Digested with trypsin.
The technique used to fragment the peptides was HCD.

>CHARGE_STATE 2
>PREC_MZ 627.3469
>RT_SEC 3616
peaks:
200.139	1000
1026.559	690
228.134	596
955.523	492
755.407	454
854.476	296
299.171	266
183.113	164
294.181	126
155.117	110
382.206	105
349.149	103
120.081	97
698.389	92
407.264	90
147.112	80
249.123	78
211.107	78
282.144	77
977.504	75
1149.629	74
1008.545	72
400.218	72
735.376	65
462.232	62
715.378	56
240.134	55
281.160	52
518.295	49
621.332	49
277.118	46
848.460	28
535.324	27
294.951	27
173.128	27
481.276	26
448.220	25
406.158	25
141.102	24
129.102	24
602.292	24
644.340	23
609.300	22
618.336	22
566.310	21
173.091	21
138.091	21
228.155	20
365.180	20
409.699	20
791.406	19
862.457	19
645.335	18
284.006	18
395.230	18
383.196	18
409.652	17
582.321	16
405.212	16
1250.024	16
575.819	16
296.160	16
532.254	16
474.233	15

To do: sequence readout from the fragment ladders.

The neutral mass of the precursor (m/z 627.3469, 2+) is 1252.679 Da.

y ions: C-terminus first, starting mass water plus a proton (19.018):
y1 147.112: +128.094 = K
y2 294.181: +147.069 = F
y3 407.264: +113.083 = L/I
y4 535.324: +128.060 = Q
y5 698.389: +163.065 = Y
y6 755.407: +57.018 = G
y7 854.476: +99.069 = V
y8 955.523: +101.047 = T
y9 1026.559: +71.036 = A
From the last y ion up to MH+: 227.13 = possibly A + R, or L/I + N, or Q + V

b ions read from the N-terminal end; the starting point is a proton (1.007):
b2 228.134: +227.127 = possibly A + R, or L/I + N, or Q + V
b3 299.171: +71.037 = A
b4 400.218: +101.047 = T

Together the steps give <227.127>ATVGYQLFK, with each open stretch written as its mass. Read L as L or I.

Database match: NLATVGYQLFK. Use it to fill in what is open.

- NL: calculated 227.127, observed 227.127
The peptide's calculated mass is 1252.682 Da.

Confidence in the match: 99%
Fragment matches: imm F = 120.081; y1-H2O = 129.102; y1 = 147.112; AT internal = 173.091; a2 = 200.139; b2-NH3 = 211.107; b2 = 228.134; b3-H2O = 281.160; b3-NH3 = 282.144; y2 = 294.181; b3 = 299.171; GYQ internal = 349.149; b4-H2O = 382.206; b4 = 400.218; YQL internal = 405.212; y3 = 407.264; VGYQ internal = 448.220; GYQL internal = 462.232; b5-H2O = 481.276; y4-NH3 = 518.295; y4 = 535.324; precursor-H2O²⁺ = 618.336; y5 = 698.389; y6 = 755.407; y7 = 854.476; y8 = 955.523; y9-H2O = 1008.545; y9 = 1026.559